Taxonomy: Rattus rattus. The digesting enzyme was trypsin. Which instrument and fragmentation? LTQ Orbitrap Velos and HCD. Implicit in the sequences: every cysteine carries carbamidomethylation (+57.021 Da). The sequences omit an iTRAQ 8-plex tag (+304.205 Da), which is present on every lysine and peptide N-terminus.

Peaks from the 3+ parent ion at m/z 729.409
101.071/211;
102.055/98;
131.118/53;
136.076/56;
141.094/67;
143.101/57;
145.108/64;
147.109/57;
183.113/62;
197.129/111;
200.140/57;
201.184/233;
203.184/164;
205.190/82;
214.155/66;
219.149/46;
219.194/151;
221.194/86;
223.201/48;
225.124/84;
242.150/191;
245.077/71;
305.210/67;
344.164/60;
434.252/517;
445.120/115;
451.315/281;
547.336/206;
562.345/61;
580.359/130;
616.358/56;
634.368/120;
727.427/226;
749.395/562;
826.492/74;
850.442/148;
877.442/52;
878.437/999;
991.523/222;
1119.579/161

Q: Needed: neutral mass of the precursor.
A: 2185.205 Da, which is the difference m/z − 1.00728 multiplied by 3.

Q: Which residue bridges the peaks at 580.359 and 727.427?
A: With a residue mass of 147.068, phenylalanine (F) matches the gap of 147.068.

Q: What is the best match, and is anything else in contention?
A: ELSDEIQIQVFEK [0.99]

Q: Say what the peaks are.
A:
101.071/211 immonium Q;
102.055/98 immonium E;
131.118/53 ?;
136.076/56 ?;
141.094/67 ?;
143.101/57 ?;
145.108/64 ?;
147.109/57 ?;
183.113/62 ?;
197.129/111 ?;
200.140/57 ?;
201.184/233 ?;
203.184/164 ?;
205.190/82 ?;
214.155/66 internal IQ-CO;
219.149/46 ?;
219.194/151 ?;
221.194/86 ?;
223.201/48 ?;
225.124/84 ?;
242.150/191 internal IQ;
245.077/71 internal DE;
305.210/67 cleaved tag;
344.164/60 ?;
434.252/517 b1;
445.120/115 ?;
451.315/281 y1;
547.336/206 b2;
562.345/61 y2-H2O;
580.359/130 y2;
616.358/56 b3-H2O;
634.368/120 b3;
727.427/226 y3;
749.395/562 b4;
826.492/74 y4;
850.442/148 a5;
877.442/52 ?;
878.437/999 b5;
991.523/222 b6;
1119.579/161 b7

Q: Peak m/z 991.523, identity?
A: Ion: b6. m/z: 991.523. Corresponds to the first 6 residues (ELSDEI), charge 1+.

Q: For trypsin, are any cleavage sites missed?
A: No site was missed.